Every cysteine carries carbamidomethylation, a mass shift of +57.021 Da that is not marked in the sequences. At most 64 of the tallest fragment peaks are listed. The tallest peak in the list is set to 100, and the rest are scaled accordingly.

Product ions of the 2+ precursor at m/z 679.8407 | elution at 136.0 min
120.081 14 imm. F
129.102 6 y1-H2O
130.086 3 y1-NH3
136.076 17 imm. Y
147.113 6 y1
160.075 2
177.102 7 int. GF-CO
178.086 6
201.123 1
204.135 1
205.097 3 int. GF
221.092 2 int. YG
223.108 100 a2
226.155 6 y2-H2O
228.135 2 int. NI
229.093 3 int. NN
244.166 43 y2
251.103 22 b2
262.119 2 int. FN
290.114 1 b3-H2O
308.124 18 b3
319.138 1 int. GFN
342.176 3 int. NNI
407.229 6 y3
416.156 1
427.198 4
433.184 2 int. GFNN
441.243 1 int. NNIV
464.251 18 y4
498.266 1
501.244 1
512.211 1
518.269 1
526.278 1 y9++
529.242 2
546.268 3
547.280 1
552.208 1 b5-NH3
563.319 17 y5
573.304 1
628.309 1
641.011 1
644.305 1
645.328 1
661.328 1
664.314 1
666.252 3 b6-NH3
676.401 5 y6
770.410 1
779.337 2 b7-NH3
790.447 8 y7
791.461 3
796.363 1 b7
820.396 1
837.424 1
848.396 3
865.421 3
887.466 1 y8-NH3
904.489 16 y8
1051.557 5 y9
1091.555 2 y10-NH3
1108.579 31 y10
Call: SYGFNNIVGYPK
Chance of being right: 0.99
Mods: none
Precursor mass error: +0.1 ppm
Matched intensity: 89%
Cleavages seen: 10 of 11
Protein: Dimethylglycine dehydrogenase, mitochondrial (DMGDH, Q9UI17)
Order taken from the database: S1-Y2

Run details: Sample origin: Homo sapiens. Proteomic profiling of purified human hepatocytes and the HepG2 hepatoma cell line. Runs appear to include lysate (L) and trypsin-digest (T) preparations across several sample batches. Sample details: method: Q Exactive, LC-MS/MS. Fragmentation was done with HCD.